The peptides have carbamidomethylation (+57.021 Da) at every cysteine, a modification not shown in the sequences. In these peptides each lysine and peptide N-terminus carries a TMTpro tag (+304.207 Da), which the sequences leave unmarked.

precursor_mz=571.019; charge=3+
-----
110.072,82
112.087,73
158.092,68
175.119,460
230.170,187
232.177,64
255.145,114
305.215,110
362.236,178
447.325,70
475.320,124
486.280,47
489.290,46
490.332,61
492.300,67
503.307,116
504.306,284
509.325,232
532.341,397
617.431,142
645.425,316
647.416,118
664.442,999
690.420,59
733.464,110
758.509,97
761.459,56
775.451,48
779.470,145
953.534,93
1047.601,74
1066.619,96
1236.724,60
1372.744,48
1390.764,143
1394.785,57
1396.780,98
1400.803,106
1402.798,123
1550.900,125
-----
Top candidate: GLGIISSN(+0.98)GKR
Posterior probability: 0.99
Other candidates: -
Modifications: deamidation on N8 | Formula: C62[13C]14H133N17[15N]4O22 | Monoisotopic mass: 1710.0285 Da | Intensity explained: 63% | Backbone bonds with an ion: 8 of 10 | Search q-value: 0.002 | Protein match: Cytochrome P450 2C8 (CYP2C8, P10632) | Taxon: Homo sapiens | Precursor neutral mass: 1710.035 Da | Residues the ladder does not order: G9-K10
Assigned peaks: 175.119 (y1+), 664.442 (y3+), 779.470 (y4+), 953.534 (y6+), 1066.619 (y7+), 1236.724 (y9+), 362.236 (b1+), 475.320 (b2+), 532.341 (b3+), 645.425 (b4+), 758.509 (b5+), 1047.601 (b8+), 158.092 (y1-NH3+), 647.416 (y3-NH3+), 761.459 (y4-H2O+), 447.325 (a2+), 617.431 (a4+), 490.332 (int. GK), 112.087 (imm(R-NH3)), 305.215 (cleaved tag)

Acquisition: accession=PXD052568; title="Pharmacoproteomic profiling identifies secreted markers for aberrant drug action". The sample material stems from Homo sapiens. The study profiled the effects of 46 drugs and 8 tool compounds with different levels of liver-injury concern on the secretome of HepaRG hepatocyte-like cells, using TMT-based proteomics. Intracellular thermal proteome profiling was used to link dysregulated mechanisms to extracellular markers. The sample: strain: HepaRG. Digested with trypsin.